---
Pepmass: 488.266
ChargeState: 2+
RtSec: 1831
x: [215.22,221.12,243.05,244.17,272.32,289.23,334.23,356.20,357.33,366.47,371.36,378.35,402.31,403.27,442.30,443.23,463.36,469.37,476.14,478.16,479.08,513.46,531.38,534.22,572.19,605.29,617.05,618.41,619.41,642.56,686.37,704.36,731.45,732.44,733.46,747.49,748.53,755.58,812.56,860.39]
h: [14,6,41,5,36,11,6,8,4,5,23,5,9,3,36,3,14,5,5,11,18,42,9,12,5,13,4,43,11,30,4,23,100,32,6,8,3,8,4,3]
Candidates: {"YGLEAAVPR": 0.99}
Mods: none
Share of listed intensity explained: 42%
Observed mass: 974.517 Da
Fragment matches: {"221.12": "b2", "272.32": "y2", "334.23": "b3", "371.36": "y3", "378.35": "y7^2", "442.30": "y4", "443.23": "y4 isotope", "463.36": "b4", "513.46": "y5", "534.22": "b5", "605.29": "b6", "642.56": "y6", "686.37": "b7-H2O", "704.36": "b7", "755.58": "y7", "812.56": "y8"}

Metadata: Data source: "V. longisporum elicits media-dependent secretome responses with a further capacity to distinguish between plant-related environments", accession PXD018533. In terms of species, the sample is from Verticillium longisporum. The sample: strain: Vl43; material: culture supernatant (exoproteome); medium: simulated xylem medium; time: 4 days in test medium after 4 days pre-culture. Protein digestion was performed with trypsin. The instrument in this experiment was LTQ Orbitrap Velos; ions were fragmented by CID. Fragments were measured at unit resolution, so match them within 0.5 m/z.